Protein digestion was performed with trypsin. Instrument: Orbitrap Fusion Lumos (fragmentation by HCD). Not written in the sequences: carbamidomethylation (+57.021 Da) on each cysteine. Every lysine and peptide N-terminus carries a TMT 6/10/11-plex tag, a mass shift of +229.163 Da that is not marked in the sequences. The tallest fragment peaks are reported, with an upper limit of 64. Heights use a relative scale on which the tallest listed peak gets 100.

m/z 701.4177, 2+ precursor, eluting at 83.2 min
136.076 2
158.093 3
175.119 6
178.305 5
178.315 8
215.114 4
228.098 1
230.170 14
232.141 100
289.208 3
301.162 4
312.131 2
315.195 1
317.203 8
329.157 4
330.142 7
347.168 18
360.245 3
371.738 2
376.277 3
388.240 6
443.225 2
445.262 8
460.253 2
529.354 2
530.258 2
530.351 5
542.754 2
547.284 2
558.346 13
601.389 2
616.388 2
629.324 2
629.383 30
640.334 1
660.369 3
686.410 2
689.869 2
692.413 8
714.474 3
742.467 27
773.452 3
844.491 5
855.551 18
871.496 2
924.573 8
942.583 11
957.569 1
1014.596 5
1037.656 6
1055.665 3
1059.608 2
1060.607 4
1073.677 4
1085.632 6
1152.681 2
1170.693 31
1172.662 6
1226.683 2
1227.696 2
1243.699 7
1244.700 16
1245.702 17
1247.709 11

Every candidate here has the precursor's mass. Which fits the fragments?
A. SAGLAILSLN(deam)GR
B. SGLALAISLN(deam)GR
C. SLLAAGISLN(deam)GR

SAGLAILSLN(deam)GR, option A.

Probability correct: 0.99
Marked peaks: y2 = 232.14; b10 = 1170.69; b5 = 629.38; b6 = 742.47; y3 = 347.17; b7 = 855.55; whole tag = 230.17; b4 = 558.35; b8 = 942.58; precursor-H2O^2 = 692.41; b1 = 317.20; b8-H2O = 924.57; b3 = 445.26; y3-NH3 = 330.14; y1 = 175.12; y11 = 1085.63; b9-H2O = 1037.66; b2 = 388.24; a4 = 530.35; y10 = 1014.60; y8 = 844.49; y3-H2O = 329.16; y2-NH3 = 215.11; y1-NH3 = 158.09; a1 = 289.21; a2 = 360.25; a6 = 714.47; y6 = 660.37; b9 = 1055.67; y7 = 773.45; y5 = 547.28; y4 = 460.25; a5 = 601.39; b10-H2O = 1152.68; y4-NH3 = 443.23; y5-NH3 = 530.26; y9 = 957.57